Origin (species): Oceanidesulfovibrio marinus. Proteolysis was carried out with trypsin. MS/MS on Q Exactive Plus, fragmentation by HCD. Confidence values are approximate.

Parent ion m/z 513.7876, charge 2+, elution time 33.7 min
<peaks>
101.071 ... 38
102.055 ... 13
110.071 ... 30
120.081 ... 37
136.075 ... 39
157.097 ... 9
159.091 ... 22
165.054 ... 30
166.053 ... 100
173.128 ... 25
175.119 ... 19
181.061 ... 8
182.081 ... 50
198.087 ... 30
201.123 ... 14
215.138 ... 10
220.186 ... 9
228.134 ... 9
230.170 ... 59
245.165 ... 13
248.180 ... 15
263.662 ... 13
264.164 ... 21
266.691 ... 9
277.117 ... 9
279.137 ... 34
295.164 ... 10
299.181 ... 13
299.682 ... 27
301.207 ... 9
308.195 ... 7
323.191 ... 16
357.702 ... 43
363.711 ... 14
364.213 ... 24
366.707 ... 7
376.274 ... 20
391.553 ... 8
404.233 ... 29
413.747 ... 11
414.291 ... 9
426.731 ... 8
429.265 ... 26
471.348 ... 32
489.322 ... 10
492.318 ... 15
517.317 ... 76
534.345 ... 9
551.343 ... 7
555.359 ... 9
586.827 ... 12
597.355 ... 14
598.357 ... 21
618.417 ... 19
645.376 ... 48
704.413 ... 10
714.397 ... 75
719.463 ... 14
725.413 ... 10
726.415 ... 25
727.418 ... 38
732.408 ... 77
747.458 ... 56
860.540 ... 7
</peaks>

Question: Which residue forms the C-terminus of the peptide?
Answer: Tyrosine, written Y.

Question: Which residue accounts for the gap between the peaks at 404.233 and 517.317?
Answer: The distance between the peaks is 113.084, which fits the residue mass of leucine or isoleucine (L/I), 113.084.

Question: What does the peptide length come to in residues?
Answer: 7 residues.

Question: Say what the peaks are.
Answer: 182.081 [y1], 295.164 [y2], 404.233 [b2], 517.317 [b3], 645.376 [b4], 732.408 [b5], 714.397 [b5-18], 489.322 [a3], 704.413 [a5], 101.071 [imm. Q], 136.075 [imm. Y], 230.170 [whole tag]

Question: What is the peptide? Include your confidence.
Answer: (tmt)-SSIQSLY
Conf.: 95%
Also possible: nothing close

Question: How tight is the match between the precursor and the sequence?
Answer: The mass error is +1.0 ppm, as the calculated m/z is 513.7871.

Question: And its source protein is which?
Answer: Trehalose 6-phosphate synthase (E8L03_05590, A0ABX6NCW7), residues 152 to 158; it is shared, with other genes numbering 1.

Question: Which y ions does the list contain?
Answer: y1 and y2.

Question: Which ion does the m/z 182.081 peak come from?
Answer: m/z 182.081 is y1: the last residue (Y), charge 1+.